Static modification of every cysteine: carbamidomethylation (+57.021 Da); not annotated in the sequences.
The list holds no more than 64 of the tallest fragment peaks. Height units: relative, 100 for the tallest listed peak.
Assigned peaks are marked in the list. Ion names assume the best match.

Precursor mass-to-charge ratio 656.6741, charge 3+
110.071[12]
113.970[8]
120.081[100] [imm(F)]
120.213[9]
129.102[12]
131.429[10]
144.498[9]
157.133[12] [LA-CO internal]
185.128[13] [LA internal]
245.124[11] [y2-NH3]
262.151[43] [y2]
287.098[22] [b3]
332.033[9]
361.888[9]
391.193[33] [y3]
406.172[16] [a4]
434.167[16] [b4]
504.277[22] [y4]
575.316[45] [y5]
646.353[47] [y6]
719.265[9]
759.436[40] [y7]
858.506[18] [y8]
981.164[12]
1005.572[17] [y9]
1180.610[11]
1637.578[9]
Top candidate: GDNFISSELFVLAALESR (99%)
PTMs: none
Molecular formula: C88H138N22O29
Error: +0.2 ppm
Share of listed intensity explained: 79%
Backbone bonds with an ion: 10 of 17
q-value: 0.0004
Source protein: Chaperone protein ClpB (clpB, P63285)
Residues: 102-119
Protein's organism: Escherichia coli
Precursor neutral mass: 1967.000 Da

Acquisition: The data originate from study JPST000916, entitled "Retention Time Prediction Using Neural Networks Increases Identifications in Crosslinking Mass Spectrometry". The analysed material came from Escherichia coli. The sample: strain: K-12 BW25113; material: cell lysate (soluble high molecular weight proteome); treatment: crosslinked with disuccinimidyl suberate; extract: SEC fractions pooled, SCX and hSAX fractionation; fraction: SCX 18, hSAX 10. Proteins were proteolysed with trypsin. MS/MS acquired on Q Exactive.